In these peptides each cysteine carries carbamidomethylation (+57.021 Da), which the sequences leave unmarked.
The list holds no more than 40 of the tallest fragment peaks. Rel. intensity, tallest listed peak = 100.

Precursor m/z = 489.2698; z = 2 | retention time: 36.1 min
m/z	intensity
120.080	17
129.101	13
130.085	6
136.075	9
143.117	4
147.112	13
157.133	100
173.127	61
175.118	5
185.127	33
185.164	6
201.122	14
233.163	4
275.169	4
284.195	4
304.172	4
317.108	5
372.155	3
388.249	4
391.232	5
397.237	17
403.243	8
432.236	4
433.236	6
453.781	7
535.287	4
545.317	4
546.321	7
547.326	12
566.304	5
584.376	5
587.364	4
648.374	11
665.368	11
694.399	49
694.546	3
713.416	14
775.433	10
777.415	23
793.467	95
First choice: SLELM[Oxidation]LGAK
Match probability: 99%
Other candidates: none found
PTMs: oxidation on M5
Precursor error: -1.3 ppm
Bond coverage: 6 of 8
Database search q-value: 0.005
Protein match: Coatomer subunit beta (copb-1, Q9TYL9)
Location: 641-649
Taxon: Caenorhabditis elegans
Matched peaks:
y1-H2O 129.101
y1-NH3 130.085
y1 147.112
a2 173.127
b2 201.122
y3 275.169
y4 388.249
y5 535.287
y6-CH4SO 584.376
y6 648.374
y7-CH4SO 713.416
y7 777.415

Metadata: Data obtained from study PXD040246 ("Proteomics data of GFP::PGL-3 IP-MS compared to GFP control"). Species: Caenorhabditis elegans. Experimental condition: material: embryos; treatment: heat stress (26 °C); extract: GFP-Trap immunoprecipitation. Protease for the digest: trypsin. Fragmentation: HCD; instrument: Orbitrap Exploris 480.